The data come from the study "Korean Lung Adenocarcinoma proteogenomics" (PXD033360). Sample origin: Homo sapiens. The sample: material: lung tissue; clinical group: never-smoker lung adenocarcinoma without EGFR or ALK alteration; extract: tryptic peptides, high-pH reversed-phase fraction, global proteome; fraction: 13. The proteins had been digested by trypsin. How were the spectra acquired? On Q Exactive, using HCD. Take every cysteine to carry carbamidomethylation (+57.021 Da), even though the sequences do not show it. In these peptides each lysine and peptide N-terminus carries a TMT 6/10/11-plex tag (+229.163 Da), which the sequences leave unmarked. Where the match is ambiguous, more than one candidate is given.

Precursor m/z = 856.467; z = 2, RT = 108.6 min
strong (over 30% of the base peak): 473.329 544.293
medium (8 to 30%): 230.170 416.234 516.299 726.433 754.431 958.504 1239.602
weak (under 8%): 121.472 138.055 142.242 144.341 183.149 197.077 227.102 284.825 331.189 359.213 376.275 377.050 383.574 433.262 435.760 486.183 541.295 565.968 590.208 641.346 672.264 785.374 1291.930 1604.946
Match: EGQPIPESGDPK [0.99]
Formula: C69[13C]8H124N16[15N]2O25
Protein match: Signal-induced proliferation-associated protein 1 (SIPA1, Q96FS4)
Residues: 949-960
Taxon: Homo sapiens
Measured neutral mass: 1710.919 Da
Residues the ladder does not order: P6-D10
Annotated peaks:
m/z 227.102: int PE
m/z 230.170: tag ion
m/z 359.213: b1
m/z 376.275: y1
m/z 416.234: b2
m/z 473.329: y2
m/z 486.183: int PESGD
m/z 516.299: a3
m/z 544.293: b3
m/z 641.346: b4
m/z 726.433: a5
m/z 754.431: b5
m/z 958.504: y7
m/z 1239.602: b10